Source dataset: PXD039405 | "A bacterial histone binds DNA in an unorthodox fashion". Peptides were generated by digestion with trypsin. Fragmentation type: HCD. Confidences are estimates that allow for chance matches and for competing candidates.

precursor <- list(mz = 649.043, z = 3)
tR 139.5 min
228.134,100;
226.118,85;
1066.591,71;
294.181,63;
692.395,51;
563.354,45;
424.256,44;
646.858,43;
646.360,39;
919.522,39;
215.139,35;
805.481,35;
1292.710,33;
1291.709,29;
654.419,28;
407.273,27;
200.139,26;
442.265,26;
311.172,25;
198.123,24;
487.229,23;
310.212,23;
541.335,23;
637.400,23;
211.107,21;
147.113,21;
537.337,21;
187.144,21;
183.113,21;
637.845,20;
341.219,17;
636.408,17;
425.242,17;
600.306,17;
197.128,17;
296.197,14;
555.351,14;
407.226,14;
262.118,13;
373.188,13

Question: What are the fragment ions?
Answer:
* 147.11 = y1 +K
* 294.18 = y2 +F
* 563.35 = y5 +GVI
* 692.40 = y6 +E
* 805.48 = y7 +L
* 919.52 = y8 +N
* 1066.59 = y9 +F
* 1291.71 = y11 +PQ
* 646.36 = y11^2
* 228.13 = b2 +LN
* 341.22 = b3 +I
* 442.27 = b4 +T
* 555.35 = b5 +L
* 654.42 = b6 +V
* 637.85 = y11-17^2
* 211.11 = b2-17
* 424.26 = b4-18
* 425.24 = b4-17
* 537.34 = b5-18
* 636.41 = b6-18
* 200.14 = a2
* 187.14 = int IT-28
* 197.13 = int VP
* 198.12 = int PQ-28
* 215.14 = int IT
* 226.12 = int PQ
* 262.12 = int FN
* 310.21 = int LVP
* 373.19 = int PQF
* 487.23 = int PQFN
* 646.86 = y11^2 13C
* 1292.71 = y11 13C

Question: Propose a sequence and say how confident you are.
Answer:
* LNITLVPQFNLEGVIFK [99%]

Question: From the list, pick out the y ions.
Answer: y1, y2, y5, y6, y7, y8, y9 and y11.

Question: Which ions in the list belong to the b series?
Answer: b2, b3, b4, b5 and b6.